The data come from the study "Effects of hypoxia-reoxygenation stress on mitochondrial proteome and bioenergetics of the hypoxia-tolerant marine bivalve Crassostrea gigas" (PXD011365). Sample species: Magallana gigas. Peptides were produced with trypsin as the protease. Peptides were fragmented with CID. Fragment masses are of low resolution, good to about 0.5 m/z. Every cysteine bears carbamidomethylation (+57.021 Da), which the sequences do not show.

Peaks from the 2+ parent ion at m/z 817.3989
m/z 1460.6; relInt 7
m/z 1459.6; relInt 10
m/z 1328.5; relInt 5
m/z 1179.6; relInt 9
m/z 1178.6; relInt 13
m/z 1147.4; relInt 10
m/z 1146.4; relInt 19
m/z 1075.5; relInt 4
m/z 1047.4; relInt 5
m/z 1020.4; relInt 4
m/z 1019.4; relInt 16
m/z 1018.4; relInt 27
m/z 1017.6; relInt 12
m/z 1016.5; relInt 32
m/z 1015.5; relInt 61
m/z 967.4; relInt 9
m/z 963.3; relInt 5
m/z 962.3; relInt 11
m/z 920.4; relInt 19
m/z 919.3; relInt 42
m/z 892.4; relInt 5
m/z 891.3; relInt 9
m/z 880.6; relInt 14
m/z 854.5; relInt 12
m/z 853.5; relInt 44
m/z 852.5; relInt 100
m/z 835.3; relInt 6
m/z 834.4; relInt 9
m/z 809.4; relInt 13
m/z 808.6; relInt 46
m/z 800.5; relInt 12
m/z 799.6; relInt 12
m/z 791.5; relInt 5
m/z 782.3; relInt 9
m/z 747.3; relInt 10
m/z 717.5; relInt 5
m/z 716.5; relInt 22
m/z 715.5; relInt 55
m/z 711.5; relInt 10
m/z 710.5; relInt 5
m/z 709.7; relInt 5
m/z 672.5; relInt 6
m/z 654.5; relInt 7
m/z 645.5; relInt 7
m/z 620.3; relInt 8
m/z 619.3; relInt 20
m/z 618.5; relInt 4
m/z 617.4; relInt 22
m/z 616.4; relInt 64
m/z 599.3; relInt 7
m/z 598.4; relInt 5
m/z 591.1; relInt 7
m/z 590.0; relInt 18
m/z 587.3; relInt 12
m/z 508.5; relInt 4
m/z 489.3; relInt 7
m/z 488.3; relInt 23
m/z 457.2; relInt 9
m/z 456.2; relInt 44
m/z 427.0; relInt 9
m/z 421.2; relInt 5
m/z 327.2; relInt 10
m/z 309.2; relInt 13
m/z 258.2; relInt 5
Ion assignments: 309.2 [b3-H2O]; 327.2 [b3]; 427.0 [y7 2+]; 456.2 [b4]; 457.2 [b4 isotope]; 488.3 [y4]; 489.3 [y4 isotope]; 508.5 [y8 2+]; 590.0 [y9 2+]; 598.4 [y5-H2O]; 599.3 [y5-NH3]; 616.4 [y5]; 617.4 [y5 isotope]; 619.3 [b5]; 620.3 [b5 isotope]; 645.5 [y10-H2O 2+]; 654.5 [y10 2+]; 715.5 [y6]; 716.5 [y6 isotope]; 782.3 [b6]; 808.6 [precursor-H2O 2+]; 852.5 [y7]; 853.5 [y7 isotope]; 891.3 [a7]; 919.3 [b7]; 920.4 [b7 isotope]; 1015.5 [y8]; 1016.5 [y8 isotope]; 1018.4 [b8]; 1019.4 [b8 isotope]; 1146.4 [b9]; 1147.4 [b9 isotope]; 1178.6 [y9]; 1179.6 [y9 isotope]; 1328.5 [b11-H2O]; 1459.6 [b12]; 1460.6 [b12 isotope]
Suggested sequence: (pyro)-QSQEYYHVQSLIR (confidence 99%)
Elemental formula: C73H108N20O23
Explained intensity: 80%
Bond coverage: 8 of 12
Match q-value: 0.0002
Precursor neutral mass: 1632.783 Da
Order not shown by the fragments: Q1-Q3, S10-I12